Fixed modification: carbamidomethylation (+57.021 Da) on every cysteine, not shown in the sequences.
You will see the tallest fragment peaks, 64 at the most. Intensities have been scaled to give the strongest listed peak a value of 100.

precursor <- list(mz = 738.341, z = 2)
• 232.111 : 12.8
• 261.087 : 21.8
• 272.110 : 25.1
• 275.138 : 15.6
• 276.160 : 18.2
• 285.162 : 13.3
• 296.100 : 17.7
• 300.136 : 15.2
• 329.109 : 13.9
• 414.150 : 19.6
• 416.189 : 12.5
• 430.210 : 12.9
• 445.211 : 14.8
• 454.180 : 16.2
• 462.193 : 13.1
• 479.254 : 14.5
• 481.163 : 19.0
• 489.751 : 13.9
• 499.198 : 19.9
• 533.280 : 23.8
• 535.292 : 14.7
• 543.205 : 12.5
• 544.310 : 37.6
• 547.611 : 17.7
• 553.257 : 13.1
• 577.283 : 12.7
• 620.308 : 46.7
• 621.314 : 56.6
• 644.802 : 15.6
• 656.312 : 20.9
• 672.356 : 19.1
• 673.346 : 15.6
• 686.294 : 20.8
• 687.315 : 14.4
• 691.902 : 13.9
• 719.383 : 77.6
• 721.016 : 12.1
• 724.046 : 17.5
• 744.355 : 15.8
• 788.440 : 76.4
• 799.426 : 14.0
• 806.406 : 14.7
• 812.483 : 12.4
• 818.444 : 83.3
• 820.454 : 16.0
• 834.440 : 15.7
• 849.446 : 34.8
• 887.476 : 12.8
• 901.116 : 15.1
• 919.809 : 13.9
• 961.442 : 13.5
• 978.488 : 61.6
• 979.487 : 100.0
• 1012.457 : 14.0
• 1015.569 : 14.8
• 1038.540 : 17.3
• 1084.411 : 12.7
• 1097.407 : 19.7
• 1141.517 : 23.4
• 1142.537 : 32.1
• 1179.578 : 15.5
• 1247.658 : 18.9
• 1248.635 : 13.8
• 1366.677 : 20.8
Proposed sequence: GNYYCVVSAWTR
ID confidence: good, 90%
Backbone bonds with an ion: 5 of 11 | Source protein: Prostaglandin F2 receptor negative regulator (Ptgfrn, Q9WV91) | Residues: 511-522 | Measured neutral mass: 1474.667 Da | Order taken from the database: G1-Y4, A9-R12
Identified fragments: 533.280 -> y4 | 620.308 -> y5 | 719.383 -> y6 | 818.444 -> y7 | 978.488 -> y8 | 489.751 -> y8(2+) | 445.211 -> y3-NH3 | 961.442 -> y8-NH3 | 481.163 -> b4-NH3

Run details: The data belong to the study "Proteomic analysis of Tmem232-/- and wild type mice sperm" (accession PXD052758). The sample originates from Mus musculus. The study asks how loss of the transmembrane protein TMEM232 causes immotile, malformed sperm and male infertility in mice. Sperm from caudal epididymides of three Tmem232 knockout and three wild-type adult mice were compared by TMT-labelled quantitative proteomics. Experimental condition: material: sperm from caudal epididymis; time: 8 weeks old; multiplexed genotypes: Tmem232 knockout and wild type. The peptides come from proteins digested with trypsin. Instrument used: timsTOF Pro. The software merged each recognised isotope cluster into one peak at charge 1.